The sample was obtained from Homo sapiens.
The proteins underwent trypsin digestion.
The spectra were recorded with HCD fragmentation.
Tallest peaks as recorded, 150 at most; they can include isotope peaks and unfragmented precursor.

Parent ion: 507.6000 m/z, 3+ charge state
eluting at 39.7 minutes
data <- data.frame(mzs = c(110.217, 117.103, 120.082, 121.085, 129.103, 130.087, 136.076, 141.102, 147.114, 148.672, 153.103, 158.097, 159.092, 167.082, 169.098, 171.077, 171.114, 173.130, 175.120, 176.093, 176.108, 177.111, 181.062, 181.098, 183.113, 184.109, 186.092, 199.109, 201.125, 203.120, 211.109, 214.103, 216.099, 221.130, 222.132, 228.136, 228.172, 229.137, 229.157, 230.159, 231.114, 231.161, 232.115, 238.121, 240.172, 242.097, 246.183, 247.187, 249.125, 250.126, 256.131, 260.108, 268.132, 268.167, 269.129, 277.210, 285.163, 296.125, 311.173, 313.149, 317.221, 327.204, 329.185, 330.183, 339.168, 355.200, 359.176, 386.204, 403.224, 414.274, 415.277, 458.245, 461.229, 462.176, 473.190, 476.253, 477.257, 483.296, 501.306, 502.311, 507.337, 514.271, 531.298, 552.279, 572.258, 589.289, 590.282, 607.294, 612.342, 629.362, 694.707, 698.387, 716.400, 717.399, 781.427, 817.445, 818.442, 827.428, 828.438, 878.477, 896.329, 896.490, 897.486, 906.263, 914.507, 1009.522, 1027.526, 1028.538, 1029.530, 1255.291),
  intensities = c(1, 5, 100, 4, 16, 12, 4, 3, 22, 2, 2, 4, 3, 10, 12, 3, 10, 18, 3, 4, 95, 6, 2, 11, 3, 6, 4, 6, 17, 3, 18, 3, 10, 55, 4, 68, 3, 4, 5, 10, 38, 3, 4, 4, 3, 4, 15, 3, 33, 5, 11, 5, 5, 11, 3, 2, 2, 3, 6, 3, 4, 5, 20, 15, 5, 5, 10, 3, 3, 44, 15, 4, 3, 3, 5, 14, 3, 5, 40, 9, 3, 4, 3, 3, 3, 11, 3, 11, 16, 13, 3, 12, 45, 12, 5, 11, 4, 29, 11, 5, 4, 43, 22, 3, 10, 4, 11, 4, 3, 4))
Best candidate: FTVQMPTSQSPAVK
Conf.: almost certain, 99%
Mods: none
Molecular formula: C67H109N17O21S
Share of listed intensity explained: 74%
Taxon: Homo sapiens
Measured neutral mass: 1519.778 Da
Ion assignments: 147.11 y1, 246.18 y2, 317.22 y3, 414.27 y4, 501.31 y5, 629.36 y6, 716.40 y7, 817.45 y8, 914.51 y9, 249.13 b2, 476.25 b4, 607.29 b5, 129.10 y1-H2O, 130.09 y1-NH3, 228.17 y2-H2O, 229.16 y2-NH3, 483.30 y5-H2O, 612.34 y6-NH3, 698.39 y7-H2O, 896.49 y9-H2O, 1027.53 y10-H2O, 514.27 y10-H2O++, 231.11 b2-H2O, 330.18 b3-H2O, 458.25 b4-H2O, 589.29 b5-H2O, 221.13 a2, 141.10 int(PA-CO), 169.10 int(PA), 171.11 int(AV), 173.13 int(TV-CO), 181.10 int(PT-H2O), 183.11 int(TV-H2O), 199.11 int(PT), 201.13 int(TV), 216.10 int(SQ), 228.14 int(VQ), 232.12 int(QM-CO), 238.12 int(SPA-H2O), 256.13 int(SPA), 260.11 int(QM), 268.17 int(PAV), 311.17 int(TVQ-H2O), 329.19 int(TVQ), 355.20 int(SPAV), 359.18 int(VQM), 120.08 imm. F, 121.09 imm. F iso1, 222.13 a2 iso1, 229.14 int(VQ) iso1, 247.19 y2 iso1, 250.13 b2 iso1, 415.28 y4 iso1, 477.26 b4 iso1, 502.31 y5 iso1, 717.40 y7 iso1, 818.44 y8 iso1, 897.49 y9-H2O iso1, 1028.54 y10-H2O iso1